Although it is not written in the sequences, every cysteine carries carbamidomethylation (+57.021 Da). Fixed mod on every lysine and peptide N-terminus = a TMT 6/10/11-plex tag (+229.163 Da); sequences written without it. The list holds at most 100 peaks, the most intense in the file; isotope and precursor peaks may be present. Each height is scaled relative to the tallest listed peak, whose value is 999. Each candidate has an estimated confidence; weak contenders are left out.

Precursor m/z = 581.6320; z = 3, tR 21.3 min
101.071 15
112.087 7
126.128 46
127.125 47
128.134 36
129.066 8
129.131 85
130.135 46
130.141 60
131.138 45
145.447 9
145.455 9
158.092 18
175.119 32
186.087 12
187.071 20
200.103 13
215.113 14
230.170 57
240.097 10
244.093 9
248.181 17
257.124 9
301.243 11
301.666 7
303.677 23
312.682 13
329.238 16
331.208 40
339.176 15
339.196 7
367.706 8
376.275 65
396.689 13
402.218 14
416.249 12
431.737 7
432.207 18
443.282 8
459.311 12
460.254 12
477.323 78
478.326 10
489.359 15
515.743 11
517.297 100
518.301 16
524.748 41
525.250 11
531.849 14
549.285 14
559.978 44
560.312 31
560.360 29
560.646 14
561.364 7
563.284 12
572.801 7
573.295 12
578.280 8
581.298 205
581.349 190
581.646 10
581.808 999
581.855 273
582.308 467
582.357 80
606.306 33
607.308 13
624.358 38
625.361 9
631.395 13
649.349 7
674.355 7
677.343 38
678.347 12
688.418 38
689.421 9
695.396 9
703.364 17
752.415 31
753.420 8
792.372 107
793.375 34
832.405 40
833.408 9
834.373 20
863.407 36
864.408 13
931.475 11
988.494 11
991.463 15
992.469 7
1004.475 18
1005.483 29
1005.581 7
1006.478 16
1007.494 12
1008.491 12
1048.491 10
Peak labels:
792.37  b6
129.13  reporter ion
477.32  y2
376.28  y1
130.14  reporter ion
230.17  tag ion
127.13  reporter ion
126.13  reporter ion
130.14  reporter ion
131.14  reporter ion
624.36  y3
688.42  y5-CH4SO
677.34  b5
863.41  b7
128.13  reporter ion
793.38  b6 isotope
606.31  b4
752.42  y5
560.36  y3-CH4SO
303.68  y3-H2O^2
101.07  imm(Q)
991.46  b8
402.22  b2
549.29  b3
312.68  y3^2
631.40  y4-CH4SO
864.41  b7 isotope
607.31  b4 isotope
459.31  y2-H2O
678.35  b5 isotope
478.33  y2 isotope
1048.49  b9
689.42  y5-CH4SO isotope
257.12  AQG internal
625.36  y3 isotope
695.40  y4
244.09  GAD internal
367.71  y5-H2O^2
753.42  y5 isotope
339.20  y4-H2O^2
992.47  b8 isotope
431.74  y6-H2O^2
649.35  a5
561.36  y3-CH4SO isotope
Top hit: GDFGADAQGAM[+15.9949]TK, probability 99%
Theoretical neutral mass: 1741.8711 Da
Mass error: +1.8 ppm
Explained intensity: 28%
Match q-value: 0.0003
Protein's organism: Equus caballus
Observed mass: 1741.874 Da

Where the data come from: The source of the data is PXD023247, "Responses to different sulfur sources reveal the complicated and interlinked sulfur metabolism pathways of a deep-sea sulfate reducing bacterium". The sample was obtained from Oceanidesulfovibrio marinus. The sample: run type: fraction series; strain: CS1; material: cells. Proteolysis: trypsin. Fragmentation: HCD; instrument: Q Exactive Plus.